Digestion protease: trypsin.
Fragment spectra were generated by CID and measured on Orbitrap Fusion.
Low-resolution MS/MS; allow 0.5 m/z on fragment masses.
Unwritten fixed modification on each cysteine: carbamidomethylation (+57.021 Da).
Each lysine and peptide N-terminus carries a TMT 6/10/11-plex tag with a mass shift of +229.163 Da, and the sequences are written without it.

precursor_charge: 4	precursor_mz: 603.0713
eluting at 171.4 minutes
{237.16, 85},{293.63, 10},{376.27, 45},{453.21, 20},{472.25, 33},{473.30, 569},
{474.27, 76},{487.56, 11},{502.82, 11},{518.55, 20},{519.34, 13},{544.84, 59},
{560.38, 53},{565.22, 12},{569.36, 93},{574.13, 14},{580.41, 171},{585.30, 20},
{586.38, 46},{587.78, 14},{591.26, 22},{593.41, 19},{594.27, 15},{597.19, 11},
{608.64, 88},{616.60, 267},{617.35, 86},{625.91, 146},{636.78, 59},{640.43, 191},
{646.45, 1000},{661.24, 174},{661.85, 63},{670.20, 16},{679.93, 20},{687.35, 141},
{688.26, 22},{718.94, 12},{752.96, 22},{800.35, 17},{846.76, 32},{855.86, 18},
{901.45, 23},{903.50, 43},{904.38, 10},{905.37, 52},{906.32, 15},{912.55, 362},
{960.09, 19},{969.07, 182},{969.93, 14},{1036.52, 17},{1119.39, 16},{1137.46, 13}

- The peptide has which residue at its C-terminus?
  Lysine (K).

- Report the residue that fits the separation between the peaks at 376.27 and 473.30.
  Spacing 97.03 -> proline (P), residue mass 97.05.

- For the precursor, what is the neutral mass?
  M = (m/z − 1.00728) × 4 = 2408.256 Da.

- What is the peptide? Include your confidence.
  FLDGNEMTLADCNLLPK [0.99]

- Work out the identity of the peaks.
  237.16 (y2 2+); 376.27 (y1); 472.25 (b2-H2O); 473.30 (y2); 474.27 (y2 M+1); 544.84 (y7 2+); 560.38 (b8-H2O 2+); 569.36 (b8 2+ or y3-NH3); 580.41 (y8 2+); 586.38 (y3); 616.60 (b9-H2O 2+); 625.91 (b9 2+); 636.78 (y9 2+); 661.24 (b10 2+); 687.35 (y10 2+); 752.96 (y11 2+); 846.76 (b13-H2O 2+); 905.37 (b6); 906.32 (b6 M+1); 912.55 (b14 2+); 969.07 (b15 2+)

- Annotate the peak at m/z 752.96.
  The signal at m/z 752.96 corresponds to y11 2+, namely the last 11 residues (MTLADCNLLPK), charge 2+.

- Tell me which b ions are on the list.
  b6, b9, b10, b14 and b15.

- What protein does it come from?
  Chloride intracellular channel protein 4 (CLIC4, Q9Y696), residues 178 to 194.